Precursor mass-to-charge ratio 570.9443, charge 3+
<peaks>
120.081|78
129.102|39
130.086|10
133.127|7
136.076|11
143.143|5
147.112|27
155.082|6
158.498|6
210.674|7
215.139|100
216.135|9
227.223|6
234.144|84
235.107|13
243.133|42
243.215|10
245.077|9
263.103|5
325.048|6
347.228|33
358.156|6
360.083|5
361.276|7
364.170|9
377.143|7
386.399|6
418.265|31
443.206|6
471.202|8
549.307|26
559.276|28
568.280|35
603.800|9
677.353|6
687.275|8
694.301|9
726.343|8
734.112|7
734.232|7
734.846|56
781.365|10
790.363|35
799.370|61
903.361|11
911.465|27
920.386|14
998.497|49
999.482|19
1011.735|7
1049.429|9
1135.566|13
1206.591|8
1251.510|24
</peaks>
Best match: IEDFAHSSFQMALSK, very high
Chemical formula: C76H115N19O24S | Precursor error: +1.6 ppm | Bond coverage: 12 of 14 | Protein match: Isocitrate dehydrogenase [NADP] cytoplasmic (IDH1, O75874) | Measured neutral mass: 1709.811 Da
Annotation:
120.081 → immonium F
129.102 → y1-H2O
130.086 → y1-NH3
147.112 → y1
215.139 → a2
216.135 → y2-H2O
234.144 → y2
235.107 → int. SF
243.133 → b2
245.077 → int. ED
263.103 → int. DF
347.228 → y3
358.156 → b3
418.265 → y4
443.206 → int. FAHS
549.307 → y5
559.276 → y10-H2O++
568.280 → y10++
603.800 → y11++
734.846 → y13++
790.363 → y14-H2O++
799.370 → y14++
911.465 → y8
998.497 → y9
1206.591 → y11

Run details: Organism: Homo sapiens. Recorded for this sample: strain: HCA2-hTert; material: primary fibroblasts; genotype: wild type; treatment: heavy SILAC labeling (13C6 Arg, 13C6 Lys); time: 4 days of labeling; medium: SILAC MEM with 15% dialyzed FBS; setting: confluent quiescent culture; fraction: 8. Fragmentation was carried out by HCD.